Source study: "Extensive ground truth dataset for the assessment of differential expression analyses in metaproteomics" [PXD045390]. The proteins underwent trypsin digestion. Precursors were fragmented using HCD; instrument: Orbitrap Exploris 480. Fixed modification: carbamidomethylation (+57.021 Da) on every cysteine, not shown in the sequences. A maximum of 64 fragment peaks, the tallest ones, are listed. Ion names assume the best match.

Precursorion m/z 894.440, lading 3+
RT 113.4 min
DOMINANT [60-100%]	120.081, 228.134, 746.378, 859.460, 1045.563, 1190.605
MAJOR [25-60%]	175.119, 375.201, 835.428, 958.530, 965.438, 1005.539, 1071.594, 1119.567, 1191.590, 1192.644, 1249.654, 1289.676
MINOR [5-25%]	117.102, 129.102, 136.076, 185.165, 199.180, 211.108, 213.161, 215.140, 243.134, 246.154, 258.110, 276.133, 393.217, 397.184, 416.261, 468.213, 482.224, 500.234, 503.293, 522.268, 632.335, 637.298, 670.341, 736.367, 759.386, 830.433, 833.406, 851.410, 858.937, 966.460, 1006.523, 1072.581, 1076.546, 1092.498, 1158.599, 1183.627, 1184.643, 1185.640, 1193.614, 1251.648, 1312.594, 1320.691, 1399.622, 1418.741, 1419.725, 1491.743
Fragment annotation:
175.119  y1+
246.154  y2+
416.261  y4+
503.293  y5+
632.335  y6+
746.378  y7+
859.460  y8+
958.530  y9+
1045.563  y10+
1249.654  y12+
1320.691  y13+
1491.743  y15+
858.937  y18++
228.134  b2+
375.201  b3+
522.268  b4+
851.410  b9+
965.438  b10+
211.108  b2-NH3+
185.165  internal VI-CO
213.161  internal VI
276.133  internal QF
397.184  internal PGAGN
120.081  imm(F)
Peptide: VQFFGGSGANPGAGNAGFSVINESGIAR [0.99]
Molecular formula: C117H177N35O38; Theoretical neutral mass: 2680.2994 Da; Bonds covered: 17 of 27; Species: Rhizobium johnstonii; Order not fixed by the main ion series: V1-Q2, G5-A9, P11-A13, G14-N15, G17-F18, G25-I26
Likely co-fragmented peptide: EAGLEVANGIVVDEFAR [z=2] - b3+ 258.110, b5+ 500.234, y5+ 637.298, b7+ 670.341, y7+ 835.428, y9+ 1005.539, y12+ 1289.676